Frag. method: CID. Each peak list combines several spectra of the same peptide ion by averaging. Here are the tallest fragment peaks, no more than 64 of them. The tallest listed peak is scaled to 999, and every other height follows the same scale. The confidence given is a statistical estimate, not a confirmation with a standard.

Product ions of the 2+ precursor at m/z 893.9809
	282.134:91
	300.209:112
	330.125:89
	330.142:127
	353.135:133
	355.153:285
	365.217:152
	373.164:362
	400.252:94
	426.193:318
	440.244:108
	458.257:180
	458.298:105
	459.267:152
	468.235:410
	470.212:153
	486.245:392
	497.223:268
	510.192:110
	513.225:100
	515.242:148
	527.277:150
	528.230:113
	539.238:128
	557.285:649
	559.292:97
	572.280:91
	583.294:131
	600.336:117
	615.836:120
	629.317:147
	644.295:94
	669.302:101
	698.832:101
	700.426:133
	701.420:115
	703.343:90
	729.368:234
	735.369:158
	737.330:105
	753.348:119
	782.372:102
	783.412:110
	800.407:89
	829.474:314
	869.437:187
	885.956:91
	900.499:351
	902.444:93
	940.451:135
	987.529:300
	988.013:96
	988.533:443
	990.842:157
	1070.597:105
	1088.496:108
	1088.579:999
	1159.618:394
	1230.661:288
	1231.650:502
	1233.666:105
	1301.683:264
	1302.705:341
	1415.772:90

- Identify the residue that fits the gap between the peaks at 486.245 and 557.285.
  A residue mass of 71.037, that of alanine (A), matches the observed gap of 71.040.

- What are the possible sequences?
  - AEATIAAATSAEEIAVLR (0.99)

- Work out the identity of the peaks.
  458.298 y4; 700.426 y6; 829.474 y7; 900.499 y8; 987.529 y9; 1088.579 y10; 1159.618 y11; 1230.661 y12; 615.836 y12^2; 1301.683 y13; 373.164 b4; 486.245 b5; 557.285 b6; 800.407 b9; 1070.597 y10-H2O; 355.153 b4-H2O; 468.235 b5-H2O; 782.372 b9-H2O; 869.437 b10-H2O; 940.451 b11-H2O; 458.257 a5; 330.125 internal AEE; 701.420 y6 iso1; 1302.705 y13 iso1

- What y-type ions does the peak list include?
  y4, y6, y7, y8, y9, y10, y11, y12 and y13.

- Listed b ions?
  b4, b5, b6 and b9.

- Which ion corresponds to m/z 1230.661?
  Ion y12 is the peak at m/z 1230.661: the last 12 residues (AATSAEEIAVLR), charge 1+.

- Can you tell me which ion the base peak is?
  Identity of m/z 1088.579: y10 - the last 10 residues (TSAEEIAVLR), charge 1+.